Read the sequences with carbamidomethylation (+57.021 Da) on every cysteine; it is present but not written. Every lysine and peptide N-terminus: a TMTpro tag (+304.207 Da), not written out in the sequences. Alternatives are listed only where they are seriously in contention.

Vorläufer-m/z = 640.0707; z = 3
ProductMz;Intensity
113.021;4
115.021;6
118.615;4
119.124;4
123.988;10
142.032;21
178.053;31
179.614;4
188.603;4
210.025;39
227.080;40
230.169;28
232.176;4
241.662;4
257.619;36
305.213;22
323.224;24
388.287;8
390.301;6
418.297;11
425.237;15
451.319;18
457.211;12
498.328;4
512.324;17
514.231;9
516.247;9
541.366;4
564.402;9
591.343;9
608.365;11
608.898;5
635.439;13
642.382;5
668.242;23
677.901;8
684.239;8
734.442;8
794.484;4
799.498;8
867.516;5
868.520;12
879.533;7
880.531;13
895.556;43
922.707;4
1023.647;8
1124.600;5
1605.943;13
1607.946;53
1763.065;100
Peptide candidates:
1) GTQKPYALK	almost certain
Modified residues: only the fixed ones | Intensity explained: 21% | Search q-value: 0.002 | Protein: Calcium/calmodulin-dependent protein kinase type IV (Camk4, P13234) | Organism: Rattus norvegicus | Observed mass: 1917.190 Da | Order taken from the database: G1-Q3, P5-Y6
Annotated peaks: whole tag (305.213), y1 (451.319), b4^2 (512.324), y2 (564.402), b3 (591.343), y3 (635.439), b6^2 (642.382), b7^2 (677.901), b8^2 (734.442), y5 (895.556), b4 (1023.647)

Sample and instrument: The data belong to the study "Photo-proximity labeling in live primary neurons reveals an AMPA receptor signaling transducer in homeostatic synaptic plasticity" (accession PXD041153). Biological source: Rattus norvegicus. Sample conditions: material: primary neurons. The enzyme used for digestion was trypsin. The peptides were measured on Orbitrap Exploris 480. The peak lists were processed by MaxQuant, which moves fragments of known charge to their 1+ m/z.